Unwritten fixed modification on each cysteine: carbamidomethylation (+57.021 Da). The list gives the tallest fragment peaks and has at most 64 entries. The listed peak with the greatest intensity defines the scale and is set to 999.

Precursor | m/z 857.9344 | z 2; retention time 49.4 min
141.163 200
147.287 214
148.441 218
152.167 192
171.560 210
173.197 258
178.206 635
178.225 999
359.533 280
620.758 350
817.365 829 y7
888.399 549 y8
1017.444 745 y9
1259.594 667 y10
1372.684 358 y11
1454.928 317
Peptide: ALSALK(gg)EAPETGEER [high, 90%]
Mods: a diglycine remnant of ubiquitin on K6; Matched intensity: 45%; Organism: Homo sapiens; Stretches of unproven order: A1-A4, P9-R15

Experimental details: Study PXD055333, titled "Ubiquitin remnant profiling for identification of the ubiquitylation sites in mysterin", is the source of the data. The sample material stems from Homo sapiens. The sample: strain: HEK293T; material: cells; genotype: mysterin RING finger mutant (H4014N) overexpression; extract: K-ε-GG ubiquitin remnant peptide enrichment. Protease used: trypsin. The instrument in this experiment was Orbitrap Fusion Lumos; ions were fragmented by HCD.